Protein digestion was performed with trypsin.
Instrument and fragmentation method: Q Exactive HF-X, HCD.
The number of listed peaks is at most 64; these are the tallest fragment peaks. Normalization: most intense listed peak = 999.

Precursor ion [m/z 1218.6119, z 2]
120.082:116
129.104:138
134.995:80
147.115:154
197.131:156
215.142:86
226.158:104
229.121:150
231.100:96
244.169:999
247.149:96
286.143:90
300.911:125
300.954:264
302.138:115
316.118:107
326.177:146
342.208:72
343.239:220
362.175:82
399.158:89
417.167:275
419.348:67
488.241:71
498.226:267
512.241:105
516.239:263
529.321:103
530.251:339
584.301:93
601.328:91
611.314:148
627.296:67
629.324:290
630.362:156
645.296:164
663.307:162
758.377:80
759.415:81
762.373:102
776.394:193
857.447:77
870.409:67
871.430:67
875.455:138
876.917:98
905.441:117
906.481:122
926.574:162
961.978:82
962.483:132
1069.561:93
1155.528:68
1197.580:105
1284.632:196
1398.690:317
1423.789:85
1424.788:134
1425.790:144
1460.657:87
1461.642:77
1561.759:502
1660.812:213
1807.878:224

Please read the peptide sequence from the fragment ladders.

The precursor is at m/z 1218.6119, its charge is 2+, and its neutral mass is 2435.209 Da.

y series, read from the C-terminus, starting from water plus a proton (19.018):
y1 147.115: +128.097 = K
y2 244.169: +97.054 = P
y3 343.239: +99.070 = V
y4 529.321: +186.082 = W
y5 630.362: +101.041 = T
y6 759.415: +129.053 = E
y7 906.481: +147.066 = F
y8 1069.561: +163.080 = Y
y10 1284.632: +215.071 = a gap that could be N + T, or Q + S
y11 1398.690: +114.058 = N
y12 1561.759: +163.069 = Y
y13 1660.812: +99.053 = V
y14 1807.878: +147.066 = F
Between the last y ion and the whole peptide (MH+): 628.34 = a stretch of undetermined residues

With a proton (1.007) as the starting point, the b ladder from the N-terminus reads:
b2 215.142: +214.135 = a gap that could be L/I + T
b 530.251: +315.109 = a gap that could be E + W
b 629.324: +99.073 = V
b 776.394: +147.070 = F
b 875.455: +99.061 = V

What the steps support is {214.135}{315.109}VFVYN{215.071}YFETWVPK; they leave the rest open.

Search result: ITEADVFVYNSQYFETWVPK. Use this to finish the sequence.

- IT: calculated 214.132, observed 214.135
- EAD: calculated 315.107, observed 315.109
- SQ: calculated 215.091, observed 215.071
Whole peptide: calculated 2435.169 Da, measured 2435.209.

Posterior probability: 99%
Ion assignments: immonium F at 120.082, y1-H2O at 129.104, y1 at 147.115, b2-H2O at 197.131, b2 at 215.142, y2-H2O at 226.158, int(TE) at 231.100, y2 at 244.169, int(VF) at 247.149, int(ADV) at 286.143, int(TEA) at 302.138, int(EAD) at 316.118, b3-H2O at 326.177, y3 at 343.239, int(DVF) at 362.175, int(TEAD) at 417.167, b5-H2O at 512.241, y4 at 529.321, b5 at 530.251, a6 at 601.328, b6-H2O at 611.314, b6 at 629.324, y5 at 630.362, b7-H2O at 758.377, y6 at 759.415, b7 at 776.394, b8-H2O at 857.447, b8 at 875.455, y7 at 906.481, y8 at 1069.561, y10 at 1284.632, y11 at 1398.690, y12 at 1561.759, y13 at 1660.812, y14 at 1807.878